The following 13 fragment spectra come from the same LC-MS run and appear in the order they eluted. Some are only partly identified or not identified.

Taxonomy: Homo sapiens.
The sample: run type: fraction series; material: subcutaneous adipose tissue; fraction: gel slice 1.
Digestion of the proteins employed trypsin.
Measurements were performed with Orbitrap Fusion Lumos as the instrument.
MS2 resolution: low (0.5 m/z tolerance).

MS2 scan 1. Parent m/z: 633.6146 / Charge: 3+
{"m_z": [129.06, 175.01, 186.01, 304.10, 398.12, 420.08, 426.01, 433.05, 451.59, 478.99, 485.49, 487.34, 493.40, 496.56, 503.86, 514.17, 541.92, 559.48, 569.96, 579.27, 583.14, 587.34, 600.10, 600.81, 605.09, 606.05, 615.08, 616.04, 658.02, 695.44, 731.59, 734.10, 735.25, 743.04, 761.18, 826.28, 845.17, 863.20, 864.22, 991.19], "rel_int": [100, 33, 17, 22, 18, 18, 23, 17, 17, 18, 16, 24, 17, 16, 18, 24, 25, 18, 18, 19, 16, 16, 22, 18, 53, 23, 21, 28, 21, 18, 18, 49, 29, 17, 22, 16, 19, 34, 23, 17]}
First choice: EGKESTEM(+15.99)KEETAEER
Assignment confidence: 99%
Competing matches: none
Molecular formula: C74H123N21O35S
Precursor mass error: +0.4 ppm
Explained intensity: 44%
Bond coverage: 8 of 15
Measured neutral mass: 1897.822 Da
Peak assignments: {"y1+": 175.01, "y2+": 304.10, "b4-H2O+": 426.01, "y3+": 433.05, "y8++": 496.56, "b10++": 583.14, "y5+": 605.09, "y5+ isotope": 606.05, "b6-NH3+": 615.08, "y6+": 734.10, "y6+ isotope": 735.25, "b7+": 761.18, "y7-H2O+": 845.17, "y7+": 863.20, "y7+ isotope": 864.22, "y8+": 991.19}

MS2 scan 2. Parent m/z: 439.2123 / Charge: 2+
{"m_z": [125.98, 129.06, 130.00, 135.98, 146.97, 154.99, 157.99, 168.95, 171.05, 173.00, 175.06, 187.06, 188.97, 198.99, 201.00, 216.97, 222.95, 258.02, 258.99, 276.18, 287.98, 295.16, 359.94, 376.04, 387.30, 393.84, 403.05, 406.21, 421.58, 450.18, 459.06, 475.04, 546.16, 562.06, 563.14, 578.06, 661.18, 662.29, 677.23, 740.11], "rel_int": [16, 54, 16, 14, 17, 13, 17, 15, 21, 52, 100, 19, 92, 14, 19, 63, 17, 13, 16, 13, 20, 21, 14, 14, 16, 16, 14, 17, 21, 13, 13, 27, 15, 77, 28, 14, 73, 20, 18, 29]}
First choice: SEVSYHR
Assignment confidence: 95%
Competing matches: none
Molecular formula: C37H56N12O13
Precursor mass error: +1.2 ppm
Explained intensity: 52%
Bond coverage: 4 of 6
Measured neutral mass: 876.410 Da
Peak assignments: {"imm Y": 135.98, "y1-NH3+": 157.99, "y1+": 175.06, "a2+": 188.97, "b2-H2O+": 198.99, "b2+": 216.97, "a3+": 287.98, "b4+": 403.05, "y3+": 475.04, "y4+": 562.06, "y4+ isotope": 563.14, "y5+": 661.18, "y5+ isotope": 662.29}

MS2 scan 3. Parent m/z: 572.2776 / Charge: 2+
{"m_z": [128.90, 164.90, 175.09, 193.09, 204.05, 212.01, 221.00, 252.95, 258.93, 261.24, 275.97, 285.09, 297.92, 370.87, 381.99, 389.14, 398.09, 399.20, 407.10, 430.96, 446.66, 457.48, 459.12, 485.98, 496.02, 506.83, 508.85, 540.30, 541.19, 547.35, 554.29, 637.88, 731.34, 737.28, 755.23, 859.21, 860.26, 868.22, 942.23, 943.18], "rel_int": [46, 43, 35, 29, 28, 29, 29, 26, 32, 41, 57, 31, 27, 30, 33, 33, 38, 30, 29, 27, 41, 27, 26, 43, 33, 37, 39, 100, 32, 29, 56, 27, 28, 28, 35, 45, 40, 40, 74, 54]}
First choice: KMEGHDGIEK
Assignment confidence: 65%
Competing matches: M(+15.99)QILEDHNK, probability 15%
Measured neutral mass: 1142.541 Da
Peak assignments (top candidate): {"y2+": 275.97, "y3+ or b3+": 389.14, "b7-H2O+ or y7-H2O+": 737.28, "y7+ or b7+": 755.23, "b8+": 868.22}

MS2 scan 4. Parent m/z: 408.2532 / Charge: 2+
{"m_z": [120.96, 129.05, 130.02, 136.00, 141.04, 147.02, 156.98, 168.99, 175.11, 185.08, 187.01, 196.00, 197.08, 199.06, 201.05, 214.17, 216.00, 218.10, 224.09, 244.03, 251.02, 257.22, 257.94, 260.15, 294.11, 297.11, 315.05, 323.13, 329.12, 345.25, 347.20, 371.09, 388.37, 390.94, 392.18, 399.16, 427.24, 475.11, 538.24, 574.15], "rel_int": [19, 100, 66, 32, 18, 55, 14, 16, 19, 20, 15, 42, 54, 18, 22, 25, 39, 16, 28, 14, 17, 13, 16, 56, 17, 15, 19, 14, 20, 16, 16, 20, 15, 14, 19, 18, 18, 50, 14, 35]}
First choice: QLVSQLK
Assignment confidence: 99%
Competing matches: none
Molecular formula: C36H66N10O11
Precursor mass error: +0.7 ppm
Explained intensity: 39%
Bond coverage: 4 of 6
Measured neutral mass: 814.492 Da
Peak assignments: {"y1-H2O+": 129.05, "y1+": 147.02, "a2+": 214.17, "b2-H2O+": 224.09, "y2+": 260.15, "b3-H2O+": 323.13, "y3-NH3+": 371.09, "precursor-H2O++": 399.16, "y4+": 475.11, "b5-H2O+": 538.24, "y5+": 574.15}

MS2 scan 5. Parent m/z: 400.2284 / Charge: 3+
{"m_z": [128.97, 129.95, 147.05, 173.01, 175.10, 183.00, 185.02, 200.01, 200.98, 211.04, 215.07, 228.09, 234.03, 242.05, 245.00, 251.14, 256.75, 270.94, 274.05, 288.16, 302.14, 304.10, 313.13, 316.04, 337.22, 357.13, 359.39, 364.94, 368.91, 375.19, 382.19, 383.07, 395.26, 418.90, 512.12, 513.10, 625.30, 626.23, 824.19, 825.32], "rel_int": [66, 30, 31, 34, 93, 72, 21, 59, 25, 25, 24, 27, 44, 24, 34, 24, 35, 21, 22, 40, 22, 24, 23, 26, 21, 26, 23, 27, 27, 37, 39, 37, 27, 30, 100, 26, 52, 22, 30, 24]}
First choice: LNFAQIHTVR
Assignment confidence: 99%
Competing matches: none
Molecular formula: C54H87N17O14
Precursor mass error: +1.3 ppm
Explained intensity: 41%
Bond coverage: 5 of 9
Measured neutral mass: 1197.663 Da
Peak assignments: {"y1+": 175.10, "a2+": 200.01, "b2-NH3+": 211.04, "b2+": 228.09, "y4++": 256.75, "y2+": 274.05, "y5-H2O++": 304.10, "y5++": 313.13, "b3-H2O+ or y3-H2O+": 357.13, "y3+ or b3+": 375.19, "y4+": 512.12, "y4+ isotope": 513.10, "y5+": 625.30, "y5+ isotope": 626.23}

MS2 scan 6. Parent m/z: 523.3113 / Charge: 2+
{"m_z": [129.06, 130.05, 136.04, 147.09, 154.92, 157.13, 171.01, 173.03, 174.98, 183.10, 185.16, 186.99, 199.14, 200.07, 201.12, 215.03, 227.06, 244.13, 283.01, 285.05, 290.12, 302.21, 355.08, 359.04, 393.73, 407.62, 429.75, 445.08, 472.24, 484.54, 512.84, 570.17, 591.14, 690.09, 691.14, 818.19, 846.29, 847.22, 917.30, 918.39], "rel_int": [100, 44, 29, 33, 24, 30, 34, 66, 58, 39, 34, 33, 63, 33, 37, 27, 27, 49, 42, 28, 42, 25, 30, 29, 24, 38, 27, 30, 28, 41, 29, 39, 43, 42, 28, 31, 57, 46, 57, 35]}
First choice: KASWTLLAR
Assignment confidence: 90%
Competing matches: none
Molecular formula: C48H80N14O12
Precursor mass error: +0.0 ppm
Explained intensity: 21%
Bond coverage: 5 of 8
Measured neutral mass: 1044.608 Da
Peak assignments: {"y1-H2O+": 157.13, "y1+": 174.98, "y3+": 359.04, "a4+": 445.08, "y4+": 472.24, "y7+": 846.29, "y8+": 917.30, "y8+ isotope": 918.39}

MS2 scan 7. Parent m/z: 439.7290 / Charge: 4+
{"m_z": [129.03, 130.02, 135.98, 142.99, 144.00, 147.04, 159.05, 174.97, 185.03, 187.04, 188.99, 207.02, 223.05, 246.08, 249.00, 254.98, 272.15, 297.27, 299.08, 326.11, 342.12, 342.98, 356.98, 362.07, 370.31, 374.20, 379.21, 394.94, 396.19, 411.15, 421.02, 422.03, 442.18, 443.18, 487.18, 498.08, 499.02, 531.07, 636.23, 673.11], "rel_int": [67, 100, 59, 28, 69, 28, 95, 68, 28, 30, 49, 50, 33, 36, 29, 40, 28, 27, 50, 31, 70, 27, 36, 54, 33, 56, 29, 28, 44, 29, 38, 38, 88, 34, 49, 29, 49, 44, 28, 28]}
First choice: KKNPGGWWEGELQAR
Assignment confidence: 90%
Competing matches: none
Molecular formula: C79H118N24O22
Precursor mass error: +0.9 ppm
Explained intensity: 27%
Bond coverage: 6 of 14
Measured neutral mass: 1754.887 Da
Peak assignments: {"b2++": 129.03, "imm W": 159.05, "y1+": 174.97, "y2+": 246.08, "b9+++": 362.07, "y3+": 374.20, "y4+": 487.18, "y11-NH3++ or y11-H2O++": 636.23, "y6+": 673.11}

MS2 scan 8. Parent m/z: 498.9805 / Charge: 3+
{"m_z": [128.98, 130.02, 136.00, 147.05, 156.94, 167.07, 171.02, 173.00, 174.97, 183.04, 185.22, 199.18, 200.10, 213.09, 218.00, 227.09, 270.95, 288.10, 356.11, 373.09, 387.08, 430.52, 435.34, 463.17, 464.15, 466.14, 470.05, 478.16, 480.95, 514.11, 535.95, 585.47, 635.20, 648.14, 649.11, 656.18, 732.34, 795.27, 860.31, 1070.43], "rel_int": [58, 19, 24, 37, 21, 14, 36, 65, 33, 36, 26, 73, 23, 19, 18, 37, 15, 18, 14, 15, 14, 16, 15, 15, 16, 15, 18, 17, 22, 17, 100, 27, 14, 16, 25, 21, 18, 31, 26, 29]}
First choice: IIVVPLKENSALAK
Assignment confidence: 99%
Competing matches: none
Molecular formula: C69H123N17O19
Precursor mass error: +1.0 ppm
Explained intensity: 46%
Bond coverage: 7 of 13
Measured neutral mass: 1493.920 Da
Peak assignments: {"y1-H2O+": 128.98, "y1+": 147.05, "a2+": 199.18, "b4++": 213.09, "y2+": 218.00, "b2+": 227.09, "y8++": 430.52, "y9-H2O++": 478.16, "y10++": 535.95, "y11++": 585.47, "b6+ or y12++": 635.20, "y7+": 732.34, "y8+": 860.31, "y10+": 1070.43}

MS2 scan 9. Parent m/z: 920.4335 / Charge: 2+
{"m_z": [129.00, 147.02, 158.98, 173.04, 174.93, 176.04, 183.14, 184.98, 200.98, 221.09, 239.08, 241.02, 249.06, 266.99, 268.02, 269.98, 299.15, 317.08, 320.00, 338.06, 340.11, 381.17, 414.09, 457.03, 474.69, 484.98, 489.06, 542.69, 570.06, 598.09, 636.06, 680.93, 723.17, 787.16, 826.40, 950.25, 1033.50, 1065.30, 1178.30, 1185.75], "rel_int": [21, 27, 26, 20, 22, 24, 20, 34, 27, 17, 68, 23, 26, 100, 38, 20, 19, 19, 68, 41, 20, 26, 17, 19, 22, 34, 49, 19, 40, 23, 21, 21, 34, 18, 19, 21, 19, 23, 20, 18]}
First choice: HEAFLLDLNSFGDSM(+15.99)K
Assignment confidence: 99%
Competing matches: none
Molecular formula: C81H122N20O27S
Precursor mass error: +0.8 ppm
Explained intensity: 43%
Bond coverage: 8 of 15
Measured neutral mass: 1838.852 Da
Peak assignments: {"y1-H2O+": 129.00, "y1+": 147.02, "a2+": 239.08, "b2-H2O+": 249.06, "b2+": 266.99, "b3-H2O+": 320.00, "b3+": 338.06, "y3+": 381.17, "a4+": 457.03, "b4+": 484.98, "b5+": 598.09, "y7+": 787.16, "b7+": 826.40}

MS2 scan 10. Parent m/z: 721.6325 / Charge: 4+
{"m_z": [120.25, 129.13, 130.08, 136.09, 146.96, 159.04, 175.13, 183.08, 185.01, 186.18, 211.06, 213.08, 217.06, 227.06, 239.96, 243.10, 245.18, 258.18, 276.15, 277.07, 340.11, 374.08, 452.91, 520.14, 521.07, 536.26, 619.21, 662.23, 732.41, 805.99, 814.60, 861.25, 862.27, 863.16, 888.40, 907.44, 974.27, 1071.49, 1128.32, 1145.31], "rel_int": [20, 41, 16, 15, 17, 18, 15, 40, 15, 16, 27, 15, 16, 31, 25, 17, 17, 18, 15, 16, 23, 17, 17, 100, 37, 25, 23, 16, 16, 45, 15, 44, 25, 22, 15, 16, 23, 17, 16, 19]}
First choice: EKPEPEQGLHPDLASLAPLEIVPFEK
Assignment confidence: 99%
Competing matches: none
Molecular formula: C132H207N31O41
Precursor mass error: -2.0 ppm
Explained intensity: 53%
Bond coverage: 10 of 25
Measured neutral mass: 2882.501 Da
Peak assignments: {"y1-H2O+ or b2++": 129.13, "y1+": 146.96, "b2-H2O+": 239.96, "y2+": 276.15, "y4+": 520.14, "y4+ isotope": 521.07, "y9++": 536.26, "y5+": 619.21, "y6+": 732.41, "b15-H2O++": 805.99, "b15++": 814.60, "y7+": 861.25, "y7+ isotope": 862.27, "y8+": 974.27, "y9+": 1071.49, "b10-NH3+": 1128.32, "b10+": 1145.31}

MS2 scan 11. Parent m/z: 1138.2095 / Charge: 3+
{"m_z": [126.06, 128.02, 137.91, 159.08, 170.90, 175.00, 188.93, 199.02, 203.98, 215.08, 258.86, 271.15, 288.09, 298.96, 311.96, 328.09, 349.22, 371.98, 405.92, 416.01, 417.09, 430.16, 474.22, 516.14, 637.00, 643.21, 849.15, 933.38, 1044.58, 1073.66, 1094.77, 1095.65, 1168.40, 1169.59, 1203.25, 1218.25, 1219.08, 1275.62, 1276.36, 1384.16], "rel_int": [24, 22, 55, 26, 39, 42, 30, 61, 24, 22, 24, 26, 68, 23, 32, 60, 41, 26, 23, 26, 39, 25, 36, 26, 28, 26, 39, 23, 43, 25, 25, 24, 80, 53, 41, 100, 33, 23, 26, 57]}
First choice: STEESLSEDVFTESELSPIREELVSSDELR
Assignment confidence: 90%
Competing matches: none
Molecular formula: C143H230N36O60
Precursor mass error: +0.4 ppm
Explained intensity: 41%
Bond coverage: 10 of 29
Measured neutral mass: 3411.607 Da
Peak assignments: {"b2-H2O+": 170.90, "y1+": 175.00, "b2+": 188.93, "y2-NH3+": 271.15, "y2+": 288.09, "y3+": 417.09, "b5-H2O+": 516.14, "y18++": 1044.58, "y19++": 1094.77, "y20++": 1168.40, "y21++": 1218.25, "y22++": 1275.62, "y24++": 1384.16}

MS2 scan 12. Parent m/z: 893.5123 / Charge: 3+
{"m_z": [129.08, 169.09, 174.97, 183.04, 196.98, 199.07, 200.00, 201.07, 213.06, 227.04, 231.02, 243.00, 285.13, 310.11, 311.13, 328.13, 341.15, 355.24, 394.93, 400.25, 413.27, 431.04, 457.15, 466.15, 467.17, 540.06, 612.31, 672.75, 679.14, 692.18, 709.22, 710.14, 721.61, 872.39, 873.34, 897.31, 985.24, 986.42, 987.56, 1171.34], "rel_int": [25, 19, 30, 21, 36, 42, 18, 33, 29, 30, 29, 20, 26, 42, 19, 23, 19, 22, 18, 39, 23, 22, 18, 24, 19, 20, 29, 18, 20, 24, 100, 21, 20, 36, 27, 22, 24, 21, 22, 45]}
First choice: ILTEAGAQLSTPVLLSVLYPPDRPK
Assignment confidence: 90%
Competing matches: none
Molecular formula: C123H204N30O36
Precursor mass error: +3.6 ppm
Explained intensity: 52%
Bond coverage: 9 of 24
Measured neutral mass: 2677.515 Da
Peak assignments: {"y1-H2O+": 129.08, "a2+": 199.07, "y3++": 201.07, "b2+": 227.04, "b3-H2O+": 310.11, "b3+": 328.13, "y6++": 355.24, "y3+": 400.25, "b4+": 457.15, "y5+": 612.31, "y6-NH3+": 692.18, "y6+": 709.22, "y6+ isotope": 710.14, "y7+": 872.39, "b9+": 897.31, "y8+ or b19++": 985.24, "y10+": 1171.34}

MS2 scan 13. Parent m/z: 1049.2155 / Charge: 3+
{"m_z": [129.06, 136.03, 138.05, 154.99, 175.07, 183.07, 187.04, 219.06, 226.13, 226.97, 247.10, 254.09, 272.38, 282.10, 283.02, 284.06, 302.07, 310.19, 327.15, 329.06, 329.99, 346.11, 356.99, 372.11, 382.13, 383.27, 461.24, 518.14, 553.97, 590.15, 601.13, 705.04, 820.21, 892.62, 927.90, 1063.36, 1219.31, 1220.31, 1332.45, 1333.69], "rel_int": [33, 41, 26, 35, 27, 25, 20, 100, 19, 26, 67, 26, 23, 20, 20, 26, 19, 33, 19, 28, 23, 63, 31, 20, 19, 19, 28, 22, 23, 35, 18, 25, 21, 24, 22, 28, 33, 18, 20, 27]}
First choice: M(+15.99)VVTAVGVNSQTGIILTLLGVNEDDEGEKK
Assignment confidence: 90%
Competing matches: none
Molecular formula: C134H229N35O49S
Precursor mass error: +0.7 ppm
Explained intensity: 47%
Bond coverage: 12 of 29
Measured neutral mass: 3144.625 Da
Peak assignments: {"y1-H2O+": 129.06, "y2++": 138.05, "a2+": 219.06, "b2+": 247.10, "b3+": 346.11, "y4+": 461.24, "b5+": 518.14, "y15+++": 553.97, "y5+": 590.15, "y6+": 705.04, "y7+": 820.21, "y9+": 1063.36, "y11+": 1219.31, "y11+ isotope": 1220.31, "y12+": 1332.45}